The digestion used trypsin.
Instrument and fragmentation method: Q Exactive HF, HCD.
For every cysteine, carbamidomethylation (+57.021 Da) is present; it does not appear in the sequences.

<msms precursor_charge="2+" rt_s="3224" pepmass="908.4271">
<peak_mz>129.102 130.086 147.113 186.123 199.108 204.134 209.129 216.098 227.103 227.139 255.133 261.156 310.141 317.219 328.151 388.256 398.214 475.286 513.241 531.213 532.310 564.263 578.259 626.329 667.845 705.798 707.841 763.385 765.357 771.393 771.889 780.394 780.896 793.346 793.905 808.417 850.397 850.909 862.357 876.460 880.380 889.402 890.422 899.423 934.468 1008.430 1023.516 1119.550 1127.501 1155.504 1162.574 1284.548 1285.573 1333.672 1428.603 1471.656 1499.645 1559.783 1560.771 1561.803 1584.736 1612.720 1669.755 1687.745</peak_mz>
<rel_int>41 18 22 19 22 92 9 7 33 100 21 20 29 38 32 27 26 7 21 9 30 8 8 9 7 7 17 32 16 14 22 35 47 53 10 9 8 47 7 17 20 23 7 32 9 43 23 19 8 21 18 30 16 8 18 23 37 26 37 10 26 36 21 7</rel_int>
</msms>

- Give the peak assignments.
  147.113: y1 +K; 204.134: y2 +G; 317.219: y3 +L; 388.256: y4 +A; 475.286: y5 +S; 532.310: y6 +G; 808.417: y8 +FE; 1023.516: y10 +SQ; 850.909: y16++; 531.213: b5; 793.346: b7 +YV; 880.380: b8 +S; 1008.430: b9 +Q; 1155.504: b10 +F; 578.259: b10++; 1284.548: b11 +E; 1428.603: b13 +GS; 1499.645: b14 +A; 1612.720: b15 +L; 1669.755: b16 +G; 129.102: y1-H2O; 130.086: y1-NH3; 186.123: y2-H2O; 862.357: b8-H2O; 705.798: b13-H2O++; 765.357: a7; 1584.736: a15; 899.423: prec-H2O++; 216.098: int. SQ

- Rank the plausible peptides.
  DSGRDYVSQFEGSALGK
Reliability: near certain, 99%
Not ruled out: none